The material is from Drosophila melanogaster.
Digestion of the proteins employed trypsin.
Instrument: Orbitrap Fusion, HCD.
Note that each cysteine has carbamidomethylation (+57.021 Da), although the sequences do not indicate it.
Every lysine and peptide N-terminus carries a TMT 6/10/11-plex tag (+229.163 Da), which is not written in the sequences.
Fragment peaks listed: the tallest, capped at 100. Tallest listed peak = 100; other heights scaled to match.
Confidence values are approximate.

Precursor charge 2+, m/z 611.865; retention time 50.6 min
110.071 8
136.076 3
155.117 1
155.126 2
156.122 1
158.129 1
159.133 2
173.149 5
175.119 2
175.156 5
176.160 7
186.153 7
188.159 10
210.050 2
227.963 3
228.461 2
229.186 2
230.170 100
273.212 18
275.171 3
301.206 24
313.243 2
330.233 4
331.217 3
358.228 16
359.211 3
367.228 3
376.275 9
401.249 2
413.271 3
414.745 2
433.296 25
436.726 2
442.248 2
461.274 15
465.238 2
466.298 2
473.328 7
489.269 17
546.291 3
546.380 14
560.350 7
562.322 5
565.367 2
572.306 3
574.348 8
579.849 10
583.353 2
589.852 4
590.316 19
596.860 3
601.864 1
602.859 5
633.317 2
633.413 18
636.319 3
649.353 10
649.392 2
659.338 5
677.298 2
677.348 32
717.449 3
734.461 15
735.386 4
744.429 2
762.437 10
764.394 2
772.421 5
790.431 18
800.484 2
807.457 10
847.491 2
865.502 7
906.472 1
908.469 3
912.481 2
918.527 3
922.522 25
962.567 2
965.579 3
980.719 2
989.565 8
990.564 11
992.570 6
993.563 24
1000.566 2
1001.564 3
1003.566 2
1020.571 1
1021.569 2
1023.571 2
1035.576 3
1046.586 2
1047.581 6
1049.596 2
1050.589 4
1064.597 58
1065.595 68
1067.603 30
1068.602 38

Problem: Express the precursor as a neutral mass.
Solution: The expression (m/z − 1.00728) × 2 evaluates to 1221.715 Da.

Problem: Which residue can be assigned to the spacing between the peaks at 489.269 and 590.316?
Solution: The two peaks differ by 101.047; this matches threonine (T), residue mass 101.048.

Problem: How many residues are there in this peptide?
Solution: Peptide length = 8 residues.

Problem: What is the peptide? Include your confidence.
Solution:
- AGMTSLKG: high

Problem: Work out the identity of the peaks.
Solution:
433.296  y2 +KG
546.380  y3 +L
633.413  y4 +S
734.461  y5 +T
865.502  y6 +M
922.522  y7 +G
301.206  b1 +A
358.228  b2 +G
489.269  b3 +M
590.316  b4 +T
677.348  b5 +S
790.431  b6 +L
574.348  b7++ +K
847.491  y6-H2O
572.306  b4-H2O
659.338  b5-H2O
772.421  b6-H2O
273.212  a1
330.233  a2
461.274  a3
562.322  a4
649.353  a5
762.437  a6
602.859  parent-H2O++
230.170  cleaved tag

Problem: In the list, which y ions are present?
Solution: y2, y3, y4, y5, y6 and y7.